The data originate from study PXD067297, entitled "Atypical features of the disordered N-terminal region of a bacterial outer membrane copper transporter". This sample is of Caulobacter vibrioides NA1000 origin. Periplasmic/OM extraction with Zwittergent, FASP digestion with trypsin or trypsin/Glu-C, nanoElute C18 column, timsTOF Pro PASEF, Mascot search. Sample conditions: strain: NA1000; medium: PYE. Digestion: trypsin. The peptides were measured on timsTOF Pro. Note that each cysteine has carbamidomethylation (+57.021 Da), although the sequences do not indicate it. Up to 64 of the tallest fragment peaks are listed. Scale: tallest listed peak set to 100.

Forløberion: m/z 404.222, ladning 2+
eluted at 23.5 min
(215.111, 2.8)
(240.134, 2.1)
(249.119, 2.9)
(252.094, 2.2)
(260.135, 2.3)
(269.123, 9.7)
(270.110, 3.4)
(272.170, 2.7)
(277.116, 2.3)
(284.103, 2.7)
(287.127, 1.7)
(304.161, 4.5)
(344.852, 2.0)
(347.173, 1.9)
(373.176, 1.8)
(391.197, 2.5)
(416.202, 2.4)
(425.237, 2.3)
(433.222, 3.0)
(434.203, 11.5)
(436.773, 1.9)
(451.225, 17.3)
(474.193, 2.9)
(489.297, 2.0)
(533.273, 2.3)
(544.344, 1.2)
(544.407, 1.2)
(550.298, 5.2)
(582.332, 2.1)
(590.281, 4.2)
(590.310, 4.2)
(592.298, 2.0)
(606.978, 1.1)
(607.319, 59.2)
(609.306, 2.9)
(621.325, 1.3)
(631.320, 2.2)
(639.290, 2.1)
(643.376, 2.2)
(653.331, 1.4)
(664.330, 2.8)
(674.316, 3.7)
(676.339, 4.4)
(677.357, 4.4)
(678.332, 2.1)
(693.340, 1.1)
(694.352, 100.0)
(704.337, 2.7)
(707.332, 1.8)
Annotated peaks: b(3)-H2O (240.134) | int(FE) (277.116) | y(2) (304.161) | int(SGVF) (391.197) | y(3)-H2O (433.222) | y(3)-NH3 (434.203) | y(3) (451.225) | y(4)-NH3 (533.273) | y(4) (550.298) | y(5) (607.319) | y(6)-H2O (676.339) | y(6) (694.352)
Candidate peptides:
- LSGVFER, almost certain
Chemical formula: C36H58N10O11
Monoisotopic mass: 806.4287 Da
Matched intensity: 69%
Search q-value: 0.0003
Protein: Signal recognition particle protein (srp, A0A0H3CCF4)
Location: 9-15
Species: Caulobacter vibrioides